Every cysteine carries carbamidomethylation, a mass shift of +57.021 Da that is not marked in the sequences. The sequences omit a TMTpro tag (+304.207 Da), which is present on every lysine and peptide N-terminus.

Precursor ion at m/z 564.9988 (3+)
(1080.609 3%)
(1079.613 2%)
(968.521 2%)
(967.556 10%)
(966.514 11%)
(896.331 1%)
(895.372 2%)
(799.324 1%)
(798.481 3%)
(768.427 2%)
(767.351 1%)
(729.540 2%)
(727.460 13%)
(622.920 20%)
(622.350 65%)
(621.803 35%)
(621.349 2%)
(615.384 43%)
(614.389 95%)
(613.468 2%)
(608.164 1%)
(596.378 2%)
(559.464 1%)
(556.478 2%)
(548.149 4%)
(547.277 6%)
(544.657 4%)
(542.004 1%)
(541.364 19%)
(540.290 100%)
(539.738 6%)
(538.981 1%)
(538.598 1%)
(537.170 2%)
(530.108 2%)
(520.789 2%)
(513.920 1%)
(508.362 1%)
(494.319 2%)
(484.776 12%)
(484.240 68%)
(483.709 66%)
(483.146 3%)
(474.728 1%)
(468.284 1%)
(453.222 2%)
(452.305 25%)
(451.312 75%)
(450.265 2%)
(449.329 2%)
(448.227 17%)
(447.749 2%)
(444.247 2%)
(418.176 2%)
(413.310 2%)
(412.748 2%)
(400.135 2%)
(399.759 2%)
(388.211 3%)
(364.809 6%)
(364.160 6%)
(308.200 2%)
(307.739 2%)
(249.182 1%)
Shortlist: {"YIDQAALYK": "99%"}
Chemical formula: C67[13C]14H127N13[15N]4O21
Theoretical neutral mass: 1691.9744 Da
Explained intensity: 32%
Protein: beta-N-acetylhexosaminidase (KY5_2925c, A0A291Q8Z3)
Location: 202-210
Organism: Streptomyces formicae
Precursor neutral mass: 1691.975 Da
Order not fixed by the main ion series: I2-A5
Interpreted peaks: [(399.759, "y4++"), (451.312, "y1+"), (468.284, "b1+"), (596.378, "y2-H2O+"), (614.389, "y2+"), (615.384, "y2+ isotope"), (727.460, "y3+"), (798.481, "y4+"), (966.514, "b6+"), (1079.613, "b7+"), (1080.609, "b7+ isotope")]

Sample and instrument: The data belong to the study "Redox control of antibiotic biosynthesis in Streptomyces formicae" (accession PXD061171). Sample organism: Streptomyces formicae. The protease used was trypsin. Mass spectrometer: Orbitrap Eclipse. Fragmentation method: CID.